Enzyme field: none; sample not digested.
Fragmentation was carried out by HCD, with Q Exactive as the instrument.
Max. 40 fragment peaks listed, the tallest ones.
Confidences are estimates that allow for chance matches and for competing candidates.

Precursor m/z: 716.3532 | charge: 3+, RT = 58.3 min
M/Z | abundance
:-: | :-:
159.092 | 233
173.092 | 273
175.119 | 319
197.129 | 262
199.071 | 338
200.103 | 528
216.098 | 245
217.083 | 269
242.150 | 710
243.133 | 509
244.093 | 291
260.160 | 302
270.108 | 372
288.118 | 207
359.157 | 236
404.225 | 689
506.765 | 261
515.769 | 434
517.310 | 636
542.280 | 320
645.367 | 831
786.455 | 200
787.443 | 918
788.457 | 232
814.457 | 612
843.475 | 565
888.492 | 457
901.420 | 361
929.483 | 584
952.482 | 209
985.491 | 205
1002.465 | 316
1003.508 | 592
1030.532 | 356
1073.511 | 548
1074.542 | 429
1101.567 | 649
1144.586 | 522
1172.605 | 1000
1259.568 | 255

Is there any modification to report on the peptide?
No, none.

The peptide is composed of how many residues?
Peptide length = 19 residues.

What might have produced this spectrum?
NEDLRSWTAADTAAQITQR [0.99]

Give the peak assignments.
{"159.092": "imm W", "173.092": "TA internal", "175.119": "y1+", "199.071": "DT-H2O internal", "200.103": "AQ internal", "216.098": "a2+", "217.083": "DT internal", "242.150": "QI internal", "244.093": "b2+", "270.108": "ADT-H2O internal", "288.118": "ADT internal", "359.157": "TAAD internal", "404.225": "y3+", "517.310": "y4+", "645.367": "y5+", "787.443": "y7+", "888.492": "y8+", "901.420": "b7+", "952.482": "y17++", "1002.465": "b8+", "1003.508": "y9+", "1073.511": "b9+", "1259.568": "b11+"}

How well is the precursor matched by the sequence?
Error -1.2 ppm vs. calculated m/z 716.3540.